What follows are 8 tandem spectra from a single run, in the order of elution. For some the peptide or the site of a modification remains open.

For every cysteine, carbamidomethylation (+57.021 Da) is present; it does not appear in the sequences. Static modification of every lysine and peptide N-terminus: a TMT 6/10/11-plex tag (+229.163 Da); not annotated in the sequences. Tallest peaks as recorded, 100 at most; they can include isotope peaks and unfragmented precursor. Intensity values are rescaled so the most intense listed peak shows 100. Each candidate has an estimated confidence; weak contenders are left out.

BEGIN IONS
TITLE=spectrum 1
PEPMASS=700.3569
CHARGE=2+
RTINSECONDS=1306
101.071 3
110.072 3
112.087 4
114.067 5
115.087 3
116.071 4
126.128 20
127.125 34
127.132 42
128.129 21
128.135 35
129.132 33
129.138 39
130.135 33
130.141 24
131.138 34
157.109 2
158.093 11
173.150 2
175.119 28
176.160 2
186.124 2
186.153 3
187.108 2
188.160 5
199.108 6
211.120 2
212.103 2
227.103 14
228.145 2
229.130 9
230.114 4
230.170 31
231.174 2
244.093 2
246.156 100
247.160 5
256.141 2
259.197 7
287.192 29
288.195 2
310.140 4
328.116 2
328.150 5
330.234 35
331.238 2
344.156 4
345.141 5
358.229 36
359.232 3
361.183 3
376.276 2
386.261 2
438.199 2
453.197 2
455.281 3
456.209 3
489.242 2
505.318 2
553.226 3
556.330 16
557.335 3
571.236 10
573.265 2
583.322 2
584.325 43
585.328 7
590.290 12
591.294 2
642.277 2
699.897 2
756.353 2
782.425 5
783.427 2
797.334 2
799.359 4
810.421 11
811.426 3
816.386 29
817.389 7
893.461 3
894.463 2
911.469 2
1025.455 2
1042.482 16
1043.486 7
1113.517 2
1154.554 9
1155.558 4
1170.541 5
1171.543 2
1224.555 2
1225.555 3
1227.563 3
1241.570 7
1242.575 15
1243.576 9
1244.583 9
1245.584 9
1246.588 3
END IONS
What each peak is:
  175.119 y1
  246.156 y2
  361.183 y3
  489.242 y4
  590.290 y5
  816.386 y7
  1042.482 y9
  1113.517 y10
  287.192 b1
  358.229 b2
  455.281 b3
  584.325 b4
  810.421 b6
  911.469 b7
  1154.554 b9
  157.109 y1-H2O
  158.093 y1-NH3
  228.145 y2-H2O
  229.130 y2-NH3
  344.156 y3-NH3
  573.265 y5-NH3
  799.359 y7-NH3
  1025.455 y9-NH3
  893.461 b7-H2O
  259.197 a1
  330.234 a2
  556.330 a4
  782.425 a6
  199.108 internal-PE-CO
  212.103 internal-TQ-H2O
  227.103 internal-PE
  230.114 internal-TQ
  244.093 internal-QD
  310.140 internal-PET-H2O
  328.150 internal-PET
  345.141 internal-TQD
  453.197 internal-PEPE
  456.209 internal-PETQ
  571.236 internal-PETQD
  642.277 internal-PETQDA
  101.071 Q immonium
  112.087 R-NH3 immonium
  230.170 tag ion
  126.128 reporter
  127.125 reporter
  127.132 reporter
  128.129 reporter
  128.135 reporter
  129.132 reporter
  129.138 reporter
  130.135 reporter
  130.141 reporter
  131.138 reporter
  231.174 tag ion isotope
  247.160 y2 isotope
  288.195 b1 isotope
  331.238 a2 isotope
  359.232 b2 isotope
  557.335 a4 isotope
  585.328 b4 isotope
  591.294 y5 isotope
  783.427 a6 isotope
  811.426 b6 isotope
  817.389 y7 isotope
  894.463 b7-H2O isotope
  1043.486 y9 isotope
  1155.558 b9 isotope
Candidate: GAPEPETQDAR - confident, 99%
Error: +3.6 ppm; Explained intensity: 88%; Taxon: Mus musculus; Observed mass: 1398.699 Da

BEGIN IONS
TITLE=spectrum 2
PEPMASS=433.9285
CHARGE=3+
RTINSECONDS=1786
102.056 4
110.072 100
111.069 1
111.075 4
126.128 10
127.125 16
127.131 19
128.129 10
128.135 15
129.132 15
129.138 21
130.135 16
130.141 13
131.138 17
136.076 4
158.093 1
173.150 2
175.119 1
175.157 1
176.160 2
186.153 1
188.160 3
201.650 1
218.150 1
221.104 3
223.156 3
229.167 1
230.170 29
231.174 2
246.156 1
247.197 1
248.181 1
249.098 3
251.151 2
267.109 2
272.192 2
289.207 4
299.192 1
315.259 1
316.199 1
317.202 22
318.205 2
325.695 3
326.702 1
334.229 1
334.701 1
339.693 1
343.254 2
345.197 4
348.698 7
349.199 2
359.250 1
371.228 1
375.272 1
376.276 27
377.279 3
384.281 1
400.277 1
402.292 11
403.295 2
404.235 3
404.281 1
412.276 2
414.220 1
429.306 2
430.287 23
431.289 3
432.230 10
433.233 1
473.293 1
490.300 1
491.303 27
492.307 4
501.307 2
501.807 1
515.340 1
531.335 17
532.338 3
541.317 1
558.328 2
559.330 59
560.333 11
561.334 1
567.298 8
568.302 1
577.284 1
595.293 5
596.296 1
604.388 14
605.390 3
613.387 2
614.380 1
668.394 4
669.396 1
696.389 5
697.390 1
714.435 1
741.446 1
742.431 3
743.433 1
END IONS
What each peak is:
  376.276 y1
  491.303 y2
  246.156 y2++
  604.388 y3
  741.446 y4
  371.228 y4++
  317.202 b1
  430.287 b2
  559.330 b3
  696.389 b4
  348.698 b4++
  359.250 y1-NH3
  473.293 y2-H2O
  412.276 b2-H2O
  541.317 b3-H2O
  339.693 b4-H2O++
  289.207 a1
  402.292 a2
  531.335 a3
  668.394 a4
  223.156 internal-HL-CO
  249.098 internal-EH-H2O
  251.151 internal-HL
  267.109 internal-EH
  102.056 E immonium
  110.072 H immonium
  230.170 tag ion
  126.128 reporter
  127.125 reporter
  127.131 reporter
  128.129 reporter
  128.135 reporter
  129.132 reporter
  129.138 reporter
  130.135 reporter
  130.141 reporter
  131.138 reporter
  111.075 H immonium isotope
  231.174 tag ion isotope
  318.205 b1 isotope
  349.199 b4++ isotope
  377.279 y1 isotope
  403.295 a2 isotope
  431.289 b2 isotope
  492.307 y2 isotope
  532.338 a3 isotope
  560.333 b3 isotope
  561.334 b3 2nd isotope
  605.390 y3 isotope
  669.396 a4 isotope
  697.390 b4 isotope
Candidate: SIEHLDK - confident, 99%
Error: +2.8 ppm; Explained intensity: 86%; Taxon: Mus musculus; Observed mass: 1298.764 Da

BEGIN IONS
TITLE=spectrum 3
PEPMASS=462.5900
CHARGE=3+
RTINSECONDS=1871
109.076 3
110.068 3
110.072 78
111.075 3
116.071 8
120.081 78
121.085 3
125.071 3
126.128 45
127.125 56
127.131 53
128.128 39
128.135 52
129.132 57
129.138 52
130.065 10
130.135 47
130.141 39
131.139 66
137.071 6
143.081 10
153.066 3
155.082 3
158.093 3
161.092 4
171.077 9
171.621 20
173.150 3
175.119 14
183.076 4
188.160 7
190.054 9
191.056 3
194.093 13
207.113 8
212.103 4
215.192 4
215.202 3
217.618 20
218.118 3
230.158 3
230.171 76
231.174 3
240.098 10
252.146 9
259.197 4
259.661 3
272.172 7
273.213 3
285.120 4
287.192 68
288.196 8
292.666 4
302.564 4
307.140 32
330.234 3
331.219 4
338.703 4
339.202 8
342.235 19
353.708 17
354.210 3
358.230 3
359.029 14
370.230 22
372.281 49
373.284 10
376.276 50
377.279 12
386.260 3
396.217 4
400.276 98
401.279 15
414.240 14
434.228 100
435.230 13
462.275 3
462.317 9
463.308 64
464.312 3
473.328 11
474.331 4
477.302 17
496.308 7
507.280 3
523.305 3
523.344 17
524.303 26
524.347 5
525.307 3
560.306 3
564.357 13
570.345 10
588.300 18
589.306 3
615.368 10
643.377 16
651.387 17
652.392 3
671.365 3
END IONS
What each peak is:
  376.276 y1
  564.357 y3
  651.387 y4
  287.192 b1
  434.228 b2
  588.300 b4
  370.230 b2-CH4SO
  524.303 b4-CH4SO
  259.197 a1
  560.306 a4
  120.081 F immonium
  230.171 tag ion
  126.128 reporter
  127.125 reporter
  127.131 reporter
  128.128 reporter
  128.135 reporter
  129.132 reporter
  129.138 reporter
  130.135 reporter
  130.141 reporter
  131.139 reporter
  121.085 F immonium isotope
  231.174 tag ion isotope
  288.196 b1 isotope
  377.279 y1 isotope
  435.230 b2 isotope
  525.307 b4-CH4SO isotope
  589.306 b4 isotope
  652.392 y4 isotope
Candidate: GM(ox)PGFSTSK - confident, 98%
Error: +4.0 ppm; Explained intensity: 57%; Taxon: Mus musculus; Observed mass: 1384.748 Da

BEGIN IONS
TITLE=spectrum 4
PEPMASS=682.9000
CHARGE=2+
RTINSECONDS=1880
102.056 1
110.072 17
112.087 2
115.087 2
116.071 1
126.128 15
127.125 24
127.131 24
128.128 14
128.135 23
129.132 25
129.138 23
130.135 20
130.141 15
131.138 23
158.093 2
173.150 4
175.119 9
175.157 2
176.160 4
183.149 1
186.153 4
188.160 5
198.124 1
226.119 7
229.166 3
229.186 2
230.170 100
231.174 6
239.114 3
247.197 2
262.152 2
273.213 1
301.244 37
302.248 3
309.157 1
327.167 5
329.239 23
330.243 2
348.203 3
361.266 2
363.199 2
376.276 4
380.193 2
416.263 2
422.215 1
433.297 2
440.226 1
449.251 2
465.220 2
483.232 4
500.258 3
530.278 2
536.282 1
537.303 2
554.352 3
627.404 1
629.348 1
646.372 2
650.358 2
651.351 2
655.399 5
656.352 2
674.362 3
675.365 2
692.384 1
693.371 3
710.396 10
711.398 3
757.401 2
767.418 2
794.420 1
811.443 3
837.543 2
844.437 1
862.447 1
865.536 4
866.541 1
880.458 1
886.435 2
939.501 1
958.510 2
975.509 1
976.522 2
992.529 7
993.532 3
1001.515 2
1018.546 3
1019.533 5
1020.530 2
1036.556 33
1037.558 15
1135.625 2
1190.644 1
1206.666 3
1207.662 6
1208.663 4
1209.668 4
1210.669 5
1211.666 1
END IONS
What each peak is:
  175.119 y1
  262.152 y2
  363.199 y3
  500.258 y4
  710.396 y6
  811.443 y7
  939.501 y8
  1036.556 y9
  329.239 b1
  554.352 b3
  655.399 b4
  865.536 b6
  158.093 y1-NH3
  483.232 y4-NH3
  692.384 y6-H2O
  693.371 y6-NH3
  794.420 y7-NH3
  1018.546 y9-H2O
  1019.533 y9-NH3
  301.244 a1
  627.404 a4
  837.543 a6
  198.124 internal-PQ-CO
  226.119 internal-PQ
  239.114 internal-HT
  309.157 internal-PQT-H2O
  327.167 internal-PQT
  348.203 internal-PLH
  449.251 internal-TPLH
  536.282 internal-PLHTS
  537.303 internal-PQTPL
  674.362 internal-PQTPLH
  110.072 H immonium
  112.087 R-NH3 immonium
  230.170 tag ion
  126.128 reporter
  127.125 reporter
  127.131 reporter
  128.128 reporter
  128.135 reporter
  129.132 reporter
  129.138 reporter
  130.135 reporter
  130.141 reporter
  131.138 reporter
  231.174 tag ion isotope
  302.248 a1 isotope
  330.243 b1 isotope
  675.365 internal-PQTPLH isotope
  711.398 y6 isotope
  866.541 b6 isotope
  1020.530 y9-NH3 isotope
  1037.558 y9 isotope
Candidate: VPQTPLHTSR - confident, 99%
Error: +5.8 ppm; Explained intensity: 83%; Taxon: Mus musculus; Observed mass: 1363.785 Da

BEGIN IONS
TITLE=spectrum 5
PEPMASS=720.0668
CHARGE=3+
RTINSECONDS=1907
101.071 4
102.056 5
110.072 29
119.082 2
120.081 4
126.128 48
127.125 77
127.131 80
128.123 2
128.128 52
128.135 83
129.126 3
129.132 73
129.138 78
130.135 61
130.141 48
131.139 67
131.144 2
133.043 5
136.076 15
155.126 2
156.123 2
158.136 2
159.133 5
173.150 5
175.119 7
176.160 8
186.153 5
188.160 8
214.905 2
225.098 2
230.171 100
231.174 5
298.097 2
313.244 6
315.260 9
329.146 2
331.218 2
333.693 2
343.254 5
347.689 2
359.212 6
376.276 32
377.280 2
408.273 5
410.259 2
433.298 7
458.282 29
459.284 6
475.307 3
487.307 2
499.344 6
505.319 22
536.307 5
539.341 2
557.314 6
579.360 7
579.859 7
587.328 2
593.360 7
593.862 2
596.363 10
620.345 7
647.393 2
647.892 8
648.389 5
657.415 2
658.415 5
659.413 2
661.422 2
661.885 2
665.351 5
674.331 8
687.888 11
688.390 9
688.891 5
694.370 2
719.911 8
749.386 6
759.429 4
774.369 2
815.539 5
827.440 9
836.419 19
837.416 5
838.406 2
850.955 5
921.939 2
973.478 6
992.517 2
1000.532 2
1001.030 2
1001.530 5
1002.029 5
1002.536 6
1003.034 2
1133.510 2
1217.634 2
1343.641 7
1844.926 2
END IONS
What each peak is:
  376.276 y1
  505.319 y2
  620.345 y3
  749.386 y4
  836.419 y5
  973.478 y6
  1133.510 y7
  1343.641 y9
  850.955 y10++
  343.254 b1
  458.282 b2
  815.539 b3
  408.273 b3++
  593.360 b6++
  661.885 b7++
  827.440 b10++
  487.307 y2-H2O
  315.260 a1
  102.056 E immonium
  110.072 H immonium
  133.043 C(cam) immonium
  230.171 tag ion
  126.128 reporter
  127.125 reporter
  127.131 reporter
  128.123 reporter
  128.128 reporter
  128.135 reporter
  129.126 reporter
  129.132 reporter
  129.138 reporter
  130.135 reporter
  130.141 reporter
  131.139 reporter
  131.144 reporter
  231.174 tag ion isotope
  377.280 y1 isotope
  459.284 b2 isotope
  593.862 b6++ isotope
  837.416 y5 isotope
Candidate: IDKPLCHSEDEK - confident, 99%
Error: +3.6 ppm; Explained intensity: 79%; Taxon: Mus musculus; Observed mass: 2157.179 Da

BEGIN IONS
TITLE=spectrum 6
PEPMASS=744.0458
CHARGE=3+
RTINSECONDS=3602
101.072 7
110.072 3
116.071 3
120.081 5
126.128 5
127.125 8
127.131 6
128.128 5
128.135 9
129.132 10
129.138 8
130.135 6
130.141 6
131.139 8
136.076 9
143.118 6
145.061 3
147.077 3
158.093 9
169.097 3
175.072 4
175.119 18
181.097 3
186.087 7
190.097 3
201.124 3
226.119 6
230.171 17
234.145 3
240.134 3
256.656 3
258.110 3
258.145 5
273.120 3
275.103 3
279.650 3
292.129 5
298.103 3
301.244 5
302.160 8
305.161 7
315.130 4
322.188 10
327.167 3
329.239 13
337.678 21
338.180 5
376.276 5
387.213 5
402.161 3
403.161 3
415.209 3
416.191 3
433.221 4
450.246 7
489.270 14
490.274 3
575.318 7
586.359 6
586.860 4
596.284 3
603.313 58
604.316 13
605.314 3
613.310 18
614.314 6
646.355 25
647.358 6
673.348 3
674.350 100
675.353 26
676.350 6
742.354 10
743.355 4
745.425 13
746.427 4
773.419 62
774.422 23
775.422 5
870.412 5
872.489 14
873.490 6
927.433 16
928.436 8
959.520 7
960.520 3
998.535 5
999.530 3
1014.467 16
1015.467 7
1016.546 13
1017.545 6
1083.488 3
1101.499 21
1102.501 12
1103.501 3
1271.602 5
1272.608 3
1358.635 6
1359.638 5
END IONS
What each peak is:
  175.119 y1
  322.188 y2
  450.246 y3
  613.310 y4
  742.354 y5
  870.412 y6
  927.433 y7
  1014.467 y8
  1101.499 y9
  1271.602 y11
  1358.635 y12
  329.239 b1
  489.270 b2
  603.313 b3
  674.350 b4
  773.419 b5
  872.489 b6
  959.520 b7
  1016.546 b8
  158.093 y1-NH3
  305.161 y2-NH3
  433.221 y3-NH3
  596.284 y4-NH3
  1083.488 y9-H2O
  998.535 b8-H2O
  301.244 a1
  575.318 a3
  646.355 a4
  745.425 a5
  145.061 internal-SG
  147.077 internal-SS-CO
  175.072 internal-SS
  186.087 internal-NA
  201.124 internal-LS
  240.134 internal-SGL-H2O
  258.110 internal-QE
  258.145 internal-SGL
  273.120 internal-SGQ
  292.129 internal-YQ
  315.130 internal-GQE
  402.161 internal-SGQE
  101.072 Q immonium
  120.081 F immonium
  136.076 Y immonium
  230.171 tag ion
  126.128 reporter
  127.125 reporter
  127.131 reporter
  128.128 reporter
  128.135 reporter
  129.132 reporter
  129.138 reporter
  130.135 reporter
  130.141 reporter
  131.139 reporter
  490.274 b2 isotope
  604.316 b3 isotope
  605.314 b3 2nd isotope
  614.314 y4 isotope
  647.358 a4 isotope
  675.353 b4 isotope
  676.350 b4 2nd isotope
  743.355 y5 isotope
  746.427 a5 isotope
  774.422 b5 isotope
  775.422 b5 2nd isotope
  873.490 b6 isotope
  928.436 y7 isotope
  960.520 b7 isotope
  999.530 b8-H2O isotope
  1015.467 y8 isotope
  1017.545 b8 isotope
  1102.501 y9 isotope
  1103.501 y9 2nd isotope
  1272.608 y11 isotope
  1359.638 y12 isotope
Candidate: VCNAVVSGLSSGQEYQFR - confident, 99%
Error: +4.7 ppm; Explained intensity: 88%; Taxon: Mus musculus; Observed mass: 2229.116 Da

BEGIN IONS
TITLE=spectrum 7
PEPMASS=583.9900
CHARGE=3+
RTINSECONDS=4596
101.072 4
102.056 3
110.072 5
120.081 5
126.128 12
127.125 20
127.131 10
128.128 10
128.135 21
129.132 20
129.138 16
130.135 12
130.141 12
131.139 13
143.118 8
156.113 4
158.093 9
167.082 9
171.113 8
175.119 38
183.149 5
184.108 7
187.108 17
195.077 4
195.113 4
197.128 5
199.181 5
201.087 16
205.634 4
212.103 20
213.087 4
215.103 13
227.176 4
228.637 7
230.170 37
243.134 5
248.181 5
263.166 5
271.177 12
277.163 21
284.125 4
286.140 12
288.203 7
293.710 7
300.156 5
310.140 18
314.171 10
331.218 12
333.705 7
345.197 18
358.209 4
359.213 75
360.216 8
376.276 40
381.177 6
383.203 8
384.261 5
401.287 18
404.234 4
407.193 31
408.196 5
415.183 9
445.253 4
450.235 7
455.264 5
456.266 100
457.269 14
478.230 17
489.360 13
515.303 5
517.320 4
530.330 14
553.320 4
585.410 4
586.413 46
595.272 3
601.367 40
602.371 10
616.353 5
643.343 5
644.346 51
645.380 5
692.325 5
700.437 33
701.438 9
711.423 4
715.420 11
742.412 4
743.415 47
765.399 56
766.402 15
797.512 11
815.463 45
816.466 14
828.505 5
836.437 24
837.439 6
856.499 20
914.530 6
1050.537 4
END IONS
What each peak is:
  175.119 y1
  288.203 y2
  401.287 y3
  530.330 y4
  601.367 y5
  700.437 y6
  815.463 y7
  914.530 y8
  359.213 b1
  456.266 b2
  553.320 b3
  765.399 b5
  836.437 b6
  1050.537 b8
  158.093 y1-NH3
  271.177 y2-NH3
  384.261 y3-NH3
  331.218 a1
  143.118 internal-AV-CO
  171.113 internal-AV
  187.108 internal-VD-CO
  195.113 internal-PP
  199.181 internal-LL-CO
  201.087 internal-AE
  213.087 internal-PD
  215.103 internal-VD
  227.176 internal-LL
  243.134 internal-EL
  284.125 internal-PDA
  286.140 internal-DAV
  300.156 internal-VAE
  310.140 internal-PPD
  314.171 internal-VDV
  381.177 internal-PPDA
  407.193 internal-PPPD
  415.183 internal-DVAE
  478.230 internal-PPPDA
  595.272 internal-PPDAVD
  102.056 E immonium
  230.170 tag ion
  126.128 reporter
  127.125 reporter
  127.131 reporter
  128.128 reporter
  128.135 reporter
  129.132 reporter
  129.138 reporter
  130.135 reporter
  130.141 reporter
  131.139 reporter
  360.216 b1 isotope
  408.196 internal-PPPD isotope
  457.269 b2 isotope
  602.371 y5 isotope
  701.438 y6 isotope
  766.402 b5 isotope
  816.466 y7 isotope
  837.439 b6 isotope
Candidate: EPPPDAVDVAELLR - probable, 90%
Error: -1.7 ppm; Explained intensity: 68%; Taxon: Mus musculus; Observed mass: 1748.948 Da
Likely interfering peptide: DGLEVIVPNPIK/3 at m/z 584.70, with y1 376.276, y2 489.360, b3 515.303, y3 586.413, b4 644.346, b5 743.415, y5 797.512, b6 856.499

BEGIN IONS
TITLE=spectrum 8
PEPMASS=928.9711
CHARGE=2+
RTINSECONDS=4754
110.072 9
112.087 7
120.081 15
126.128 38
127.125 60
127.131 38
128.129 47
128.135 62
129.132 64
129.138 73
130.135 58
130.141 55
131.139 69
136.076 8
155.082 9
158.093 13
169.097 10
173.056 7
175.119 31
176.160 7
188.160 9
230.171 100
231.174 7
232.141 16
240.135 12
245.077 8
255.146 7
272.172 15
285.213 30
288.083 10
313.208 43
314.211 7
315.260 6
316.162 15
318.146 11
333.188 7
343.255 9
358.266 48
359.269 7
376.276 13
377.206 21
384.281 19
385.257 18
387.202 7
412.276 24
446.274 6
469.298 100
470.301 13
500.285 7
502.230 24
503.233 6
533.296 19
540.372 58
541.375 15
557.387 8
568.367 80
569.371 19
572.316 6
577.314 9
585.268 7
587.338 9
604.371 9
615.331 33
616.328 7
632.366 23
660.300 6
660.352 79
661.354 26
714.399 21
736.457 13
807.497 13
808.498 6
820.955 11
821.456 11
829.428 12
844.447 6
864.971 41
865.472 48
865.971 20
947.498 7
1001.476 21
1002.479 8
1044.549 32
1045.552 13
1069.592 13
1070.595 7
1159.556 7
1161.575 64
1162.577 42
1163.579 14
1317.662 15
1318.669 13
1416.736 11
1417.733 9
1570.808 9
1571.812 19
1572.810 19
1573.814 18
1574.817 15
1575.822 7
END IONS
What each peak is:
  175.119 y1
  232.141 y2
  333.188 y3
  446.274 y4
  577.314 y5
  377.206 b1
  533.296 b3
  632.366 b4
  158.093 y1-NH3
  316.162 y3-NH3
  660.352 y6-CH4SO
  1161.575 y11-CH4SO
  1317.662 y13-CH4SO
  1416.736 y14-CH4SO
  412.276 b2-CH4SO
  469.298 b3-CH4SO
  568.367 b4-CH4SO
  736.457 b6-CH4SO
  807.497 b7-CH4SO
  1069.592 b9-CH4SO
  604.371 a4
  112.087 R-NH3 immonium
  120.081 F immonium
  230.171 tag ion
  126.128 reporter
  127.125 reporter
  127.131 reporter
  128.129 reporter
  128.135 reporter
  129.132 reporter
  129.138 reporter
  130.135 reporter
  130.141 reporter
  131.139 reporter
  231.174 tag ion isotope
  470.301 b3-CH4SO isotope
  569.371 b4-CH4SO isotope
  661.354 y6-CH4SO isotope
  808.498 b7-CH4SO isotope
  1070.595 b9-CH4SO isotope
  1162.577 y11-CH4SO isotope
  1163.579 y11-CH4SO 2nd isotope
  1318.669 y13-CH4SO isotope
  1417.733 y14-CH4SO isotope
Candidate: M(ox)VGVPAAFDM(ox)MLTGR - likely, 80% / M(ox)VGVPAAFDMM(ox)LTGR - unlikely, 5%
Taxon: Mus musculus; Observed mass: 1855.928 Da

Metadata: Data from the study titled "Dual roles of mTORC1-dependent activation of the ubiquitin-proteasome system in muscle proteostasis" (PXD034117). The sample comes from Mus musculus. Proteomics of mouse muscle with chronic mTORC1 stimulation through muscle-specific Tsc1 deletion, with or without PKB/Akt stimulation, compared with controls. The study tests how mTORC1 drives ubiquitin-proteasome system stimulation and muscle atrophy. Experimental condition: material: skeletal muscle. The peptides come from proteins digested with trypsin. MS/MS acquired on Q Exactive HF.